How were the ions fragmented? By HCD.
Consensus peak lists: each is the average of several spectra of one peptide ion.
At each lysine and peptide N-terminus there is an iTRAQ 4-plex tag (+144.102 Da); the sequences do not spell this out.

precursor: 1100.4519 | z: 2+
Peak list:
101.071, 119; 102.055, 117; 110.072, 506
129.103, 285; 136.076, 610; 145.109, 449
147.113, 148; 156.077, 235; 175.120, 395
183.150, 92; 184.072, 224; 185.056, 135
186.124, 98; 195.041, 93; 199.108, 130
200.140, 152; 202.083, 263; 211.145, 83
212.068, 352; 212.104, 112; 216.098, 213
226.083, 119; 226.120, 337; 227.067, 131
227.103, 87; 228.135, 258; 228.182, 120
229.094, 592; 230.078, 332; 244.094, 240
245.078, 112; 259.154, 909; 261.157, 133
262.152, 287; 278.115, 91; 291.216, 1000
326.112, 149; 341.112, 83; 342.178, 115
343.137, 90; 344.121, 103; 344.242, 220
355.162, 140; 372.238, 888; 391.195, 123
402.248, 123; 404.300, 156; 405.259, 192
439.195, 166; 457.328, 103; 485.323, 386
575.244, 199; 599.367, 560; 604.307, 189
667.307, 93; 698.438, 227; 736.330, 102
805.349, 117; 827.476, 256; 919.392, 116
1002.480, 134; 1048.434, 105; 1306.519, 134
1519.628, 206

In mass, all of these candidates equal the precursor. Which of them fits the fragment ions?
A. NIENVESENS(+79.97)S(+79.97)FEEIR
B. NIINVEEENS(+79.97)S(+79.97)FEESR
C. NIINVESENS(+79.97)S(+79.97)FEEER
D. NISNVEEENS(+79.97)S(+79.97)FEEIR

It's B: NIINVEEENS(+79.97)S(+79.97)FEESR. b and y ions matched in the spectrum: 3 for A, 10 for B, 7 for C and 3 for D.

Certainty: 99%
Peak identities: y1 175.120; y2 262.152; y3 391.195; y5 667.307; b1 259.154; b2 372.238; b3 485.323; b4 599.367; b5 698.438; b6 827.476; y6-H3PO4 736.330; a2 344.242; a3 457.328; immonium E 102.055; whole tag 145.109